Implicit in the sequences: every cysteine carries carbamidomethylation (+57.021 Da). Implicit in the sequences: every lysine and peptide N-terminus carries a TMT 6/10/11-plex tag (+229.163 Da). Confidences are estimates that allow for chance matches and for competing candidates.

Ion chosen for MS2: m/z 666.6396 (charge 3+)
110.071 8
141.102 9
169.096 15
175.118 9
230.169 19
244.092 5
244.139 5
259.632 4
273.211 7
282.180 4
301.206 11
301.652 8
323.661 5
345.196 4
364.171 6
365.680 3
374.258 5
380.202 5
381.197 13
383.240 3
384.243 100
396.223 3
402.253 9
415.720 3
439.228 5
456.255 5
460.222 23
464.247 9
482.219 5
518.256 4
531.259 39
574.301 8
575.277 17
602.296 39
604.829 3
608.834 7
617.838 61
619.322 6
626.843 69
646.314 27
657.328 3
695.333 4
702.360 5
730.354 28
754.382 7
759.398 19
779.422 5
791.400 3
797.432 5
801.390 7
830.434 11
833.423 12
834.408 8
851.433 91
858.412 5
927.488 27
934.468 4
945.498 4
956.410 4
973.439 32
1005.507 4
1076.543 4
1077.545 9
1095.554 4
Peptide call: DDAAQAGDPALAGHHS[Phospho]R, near certain
Calculated mass: 1996.8955 Da | Mass error: +0.7 ppm | Bond coverage: 9 of 16 | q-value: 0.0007
Annotated peaks:
mz,ion
531.259,b(3)
602.296,b(4)
973.439,b(8)
730.354,b(5)
646.314,y(6)-H3PO4
927.488,y(9)-H3PO4
460.222,b(2)
230.169,intact tag
759.398,y(7)-H3PO4
575.277,y(5)-H3PO4
381.197,y(3)-H3PO4
830.434,y(8)-H3PO4
464.247,y(9)-H3PO4^2
175.118,y(1)
574.301,a(4)
110.071,imm H
801.390,b(6)
323.661,y(6)-H3PO4^2
702.360,a(5)
244.139,y(2)-H3PO4
858.412,b(7)
244.092,int(AGD)
380.202,y(7)-H3PO4^2
259.632,y(4)-H3PO4^2
345.196,b(1)
282.180,int(PAL)
518.256,y(4)-H3PO4
956.410,b(8)-NH3
415.720,y(8)-H3PO4^2

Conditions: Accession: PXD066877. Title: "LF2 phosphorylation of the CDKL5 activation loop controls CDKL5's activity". Species of origin: Chlamydomonas reinhardtii. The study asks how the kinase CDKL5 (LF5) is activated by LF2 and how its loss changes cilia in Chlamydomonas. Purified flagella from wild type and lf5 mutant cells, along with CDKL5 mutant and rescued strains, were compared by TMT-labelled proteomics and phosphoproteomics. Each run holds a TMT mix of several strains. Sample conditions: method: TMT 6-plex, Q Exactive Plus. Protease: trypsin. Peptides were fragmented with HCD.